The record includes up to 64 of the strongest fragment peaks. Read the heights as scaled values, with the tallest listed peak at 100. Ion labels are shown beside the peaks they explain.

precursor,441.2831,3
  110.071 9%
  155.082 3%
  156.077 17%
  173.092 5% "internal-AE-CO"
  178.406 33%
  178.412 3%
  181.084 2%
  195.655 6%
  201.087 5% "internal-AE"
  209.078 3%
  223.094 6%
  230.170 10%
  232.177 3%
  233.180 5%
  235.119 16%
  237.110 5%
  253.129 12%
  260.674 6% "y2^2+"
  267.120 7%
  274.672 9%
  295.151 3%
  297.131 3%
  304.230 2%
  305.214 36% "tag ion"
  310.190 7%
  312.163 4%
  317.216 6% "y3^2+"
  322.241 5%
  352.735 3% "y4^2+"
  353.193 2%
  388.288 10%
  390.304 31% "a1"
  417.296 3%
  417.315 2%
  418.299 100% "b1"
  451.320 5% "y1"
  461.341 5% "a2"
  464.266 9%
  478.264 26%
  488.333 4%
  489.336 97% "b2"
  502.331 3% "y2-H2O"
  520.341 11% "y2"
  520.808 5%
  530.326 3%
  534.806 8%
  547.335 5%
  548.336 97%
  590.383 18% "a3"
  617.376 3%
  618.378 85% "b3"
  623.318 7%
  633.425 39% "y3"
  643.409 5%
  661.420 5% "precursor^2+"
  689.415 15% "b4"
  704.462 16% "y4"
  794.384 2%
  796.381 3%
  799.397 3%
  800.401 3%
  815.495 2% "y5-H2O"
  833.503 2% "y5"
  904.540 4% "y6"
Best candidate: [TMTpro]-IAEALS[Dehydrated]K[TMTpro] - 90%
PTMs: a TMTpro tag on the N-terminus, dehydration on S6 and a TMTpro tag on K7; Elemental formula: C48[13C]14H106N10[15N]4O16; Precursor error: +0.9 ppm; Intensity explained: 57%; Protein's organism: Homo sapiens; Observed mass: 1320.827 Da; Order taken from the database: none

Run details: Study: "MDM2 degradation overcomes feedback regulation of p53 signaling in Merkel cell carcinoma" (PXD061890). Derived from Homo sapiens. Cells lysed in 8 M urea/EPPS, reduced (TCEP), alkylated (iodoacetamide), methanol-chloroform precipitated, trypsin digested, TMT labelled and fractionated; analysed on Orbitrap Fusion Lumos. Enzymatic digestion was performed using trypsin. How were the spectra acquired? On Orbitrap Fusion Lumos, using HCD.